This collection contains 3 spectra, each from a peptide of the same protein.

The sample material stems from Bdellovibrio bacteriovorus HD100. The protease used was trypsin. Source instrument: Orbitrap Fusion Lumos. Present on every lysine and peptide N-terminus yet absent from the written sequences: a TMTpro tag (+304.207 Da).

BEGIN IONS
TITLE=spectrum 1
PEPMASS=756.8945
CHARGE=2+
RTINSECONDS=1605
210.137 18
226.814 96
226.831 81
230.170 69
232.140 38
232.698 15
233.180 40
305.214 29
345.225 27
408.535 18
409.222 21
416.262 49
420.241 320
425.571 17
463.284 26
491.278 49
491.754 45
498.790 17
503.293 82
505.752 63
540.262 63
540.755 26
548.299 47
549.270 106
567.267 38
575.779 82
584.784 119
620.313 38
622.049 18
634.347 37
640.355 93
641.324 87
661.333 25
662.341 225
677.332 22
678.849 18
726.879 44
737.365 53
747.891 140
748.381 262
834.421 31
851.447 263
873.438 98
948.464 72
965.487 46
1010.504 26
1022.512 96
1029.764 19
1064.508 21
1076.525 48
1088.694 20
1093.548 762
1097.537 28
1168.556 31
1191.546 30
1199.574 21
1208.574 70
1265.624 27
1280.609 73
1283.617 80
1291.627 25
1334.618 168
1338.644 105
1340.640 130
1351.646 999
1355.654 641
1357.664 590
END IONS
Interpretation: DAGNPNHSAIGR [high, 99%]
Fragment ions: 232.14 y2, 345.23 y3, 416.26 y4, 503.29 y5, 640.36 y6, 851.45 y8, 965.49 y9, 1022.51 y10, 1093.55 y11, 420.24 b1, 491.28 b2, 548.30 b3, 662.34 b4, 873.44 b6, 1010.50 b7, 505.75 b7^2, 1097.54 b8, 549.27 b8^2, 1168.56 b9, 584.78 b9^2, 641.32 b10^2, 737.37 y7-NH3, 834.42 y8-NH3, 948.46 y9-NH3, 1076.53 y11-NH3, 540.26 b8-H2O^2, 540.76 b8-NH3^2, 575.78 b9-H2O^2, 463.28 a2, 634.35 a4, 747.89 p-H2O^2, 748.38 p-NH3^2, 409.22 int. HSAI, 620.31 int. PNHSAI, 305.21 cleaved tag

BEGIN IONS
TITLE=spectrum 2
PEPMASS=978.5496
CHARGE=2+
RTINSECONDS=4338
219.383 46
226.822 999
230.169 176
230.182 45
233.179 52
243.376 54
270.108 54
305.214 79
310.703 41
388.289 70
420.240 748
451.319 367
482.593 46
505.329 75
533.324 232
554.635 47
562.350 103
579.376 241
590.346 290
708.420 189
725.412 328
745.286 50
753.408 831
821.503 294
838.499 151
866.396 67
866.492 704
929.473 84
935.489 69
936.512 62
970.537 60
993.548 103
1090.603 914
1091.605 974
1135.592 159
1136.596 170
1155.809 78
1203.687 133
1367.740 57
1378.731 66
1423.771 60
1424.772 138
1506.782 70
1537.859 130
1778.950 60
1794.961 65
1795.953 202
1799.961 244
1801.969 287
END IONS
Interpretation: DIGYLPGDIEQK [high, 99%]
Fragment ions: 451.32 y1, 579.38 y2, 708.42 y3, 821.50 y4, 993.55 y6, 1090.60 y7, 1203.69 y8, 1423.77 y10, 420.24 b1, 533.32 b2, 590.35 b3, 753.41 b4, 866.49 b5, 1135.59 b8, 505.33 a2, 562.35 a3, 725.41 a4, 838.50 a5, 270.11 int. PGD, 305.21 cleaved tag, 1091.61 y7+i, 1136.60 b8+i

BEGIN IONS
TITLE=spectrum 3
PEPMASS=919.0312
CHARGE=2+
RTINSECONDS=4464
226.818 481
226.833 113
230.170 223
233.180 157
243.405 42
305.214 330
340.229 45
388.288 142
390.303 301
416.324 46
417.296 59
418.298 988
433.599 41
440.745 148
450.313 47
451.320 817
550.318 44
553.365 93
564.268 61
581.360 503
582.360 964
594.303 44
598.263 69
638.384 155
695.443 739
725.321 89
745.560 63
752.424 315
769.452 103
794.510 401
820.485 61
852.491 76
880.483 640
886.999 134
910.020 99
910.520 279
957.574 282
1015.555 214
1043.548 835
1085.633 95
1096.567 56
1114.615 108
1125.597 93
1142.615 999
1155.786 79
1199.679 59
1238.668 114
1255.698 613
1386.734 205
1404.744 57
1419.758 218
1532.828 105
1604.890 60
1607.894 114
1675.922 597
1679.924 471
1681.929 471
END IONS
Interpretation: LYGNQYVIMK [high, 99%]
Fragment ions: 451.32 y1, 582.36 y2, 695.44 y3, 794.51 y4, 957.57 y5, 1085.63 y6, 1199.68 y7, 1419.76 y9, 418.30 b1, 581.36 b2, 638.38 b3, 752.42 b4, 880.48 b5, 1043.55 b6, 1142.62 b7, 1255.70 b8, 1386.73 b9, 1125.60 b7-NH3, 1238.67 b8-NH3, 390.30 a1, 553.37 a2, 852.49 a5, 1015.56 a6, 1114.62 a7, 910.02 p-H2O^2, 910.52 p-NH3^2, 305.21 cleaved tag

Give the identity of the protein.
PhoH-like ATPase (phoH, Q6MPT0).

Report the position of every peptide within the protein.
LYGNQYVIMK (195-204), DAGNPNHSAIGR (205-216), DIGYLPGDIEQK (302-313).

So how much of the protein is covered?
34 of 447 residues covered (8%).